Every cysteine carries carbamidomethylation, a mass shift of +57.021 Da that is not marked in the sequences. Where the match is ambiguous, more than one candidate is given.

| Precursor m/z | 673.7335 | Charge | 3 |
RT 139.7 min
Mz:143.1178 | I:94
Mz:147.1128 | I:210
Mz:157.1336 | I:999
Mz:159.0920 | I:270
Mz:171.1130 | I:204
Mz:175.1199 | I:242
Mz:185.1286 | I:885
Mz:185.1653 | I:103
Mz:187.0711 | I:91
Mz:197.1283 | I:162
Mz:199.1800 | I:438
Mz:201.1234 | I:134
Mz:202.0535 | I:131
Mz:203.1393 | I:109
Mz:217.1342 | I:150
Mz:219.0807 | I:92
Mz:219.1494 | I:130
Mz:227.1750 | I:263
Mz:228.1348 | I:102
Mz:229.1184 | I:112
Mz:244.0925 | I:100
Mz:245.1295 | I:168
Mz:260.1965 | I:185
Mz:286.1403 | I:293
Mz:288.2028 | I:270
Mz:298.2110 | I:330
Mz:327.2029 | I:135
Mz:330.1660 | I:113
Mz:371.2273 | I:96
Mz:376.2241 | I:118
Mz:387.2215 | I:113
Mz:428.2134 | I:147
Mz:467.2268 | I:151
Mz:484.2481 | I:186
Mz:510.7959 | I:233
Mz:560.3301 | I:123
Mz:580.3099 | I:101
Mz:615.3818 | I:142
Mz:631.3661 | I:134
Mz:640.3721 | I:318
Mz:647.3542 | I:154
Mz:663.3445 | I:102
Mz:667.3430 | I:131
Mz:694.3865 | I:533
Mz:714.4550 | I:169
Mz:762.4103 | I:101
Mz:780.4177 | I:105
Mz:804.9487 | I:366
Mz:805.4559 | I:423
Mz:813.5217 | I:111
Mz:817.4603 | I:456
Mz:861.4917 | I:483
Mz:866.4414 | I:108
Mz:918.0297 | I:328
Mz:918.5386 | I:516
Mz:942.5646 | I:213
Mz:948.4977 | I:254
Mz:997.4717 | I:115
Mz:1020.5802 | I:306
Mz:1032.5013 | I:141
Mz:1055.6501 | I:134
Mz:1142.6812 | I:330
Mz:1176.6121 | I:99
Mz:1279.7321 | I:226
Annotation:
mz,ion
147.1128,y1
157.1336,a2
185.1286,b2
260.1965,y2
298.2110,b3
327.2029,internal-VVQ
330.1660,internal-LDT
467.2268,internal-DTIH
615.3818,y5
631.3661,y11-H2O²⁺
640.3721,y11²⁺
714.4550,y6
804.9487,y14²⁺
805.4559,y14²⁺ iso1
813.5217,y7
861.4917,y15²⁺
918.0297,y16²⁺
918.5386,y16²⁺ iso1
942.5646,y8
1055.6501,y9
1142.6812,y10
1279.7321,y11
Proposed peptide: ALILDTIHSIEVVQNLIK
P(correct): 99%
Mods: none | Elemental formula: C92H159N23O27 | Share of listed intensity explained: 48% | Backbone bonds with an ion: 12 of 17 | Protein match: Cytoplasmic dynein 2 heavy chain 1 (NEMVEDRAFT_v1g244113, A7SBE7) | Protein positions: 1606-1623 | Taxon: Nematostella vectensis | Neutral mass: 2018.179 Da | Order not fixed by the main ion series: A1-L2, D5-I7, Q14-L16

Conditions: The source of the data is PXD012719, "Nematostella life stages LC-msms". In terms of species, the sample is from Nematostella vectensis. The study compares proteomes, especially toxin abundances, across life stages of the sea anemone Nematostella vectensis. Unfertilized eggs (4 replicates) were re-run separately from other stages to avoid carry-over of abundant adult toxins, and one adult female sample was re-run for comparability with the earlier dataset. Proteolysis was carried out with trypsin. These are HCD spectra acquired on Q Exactive.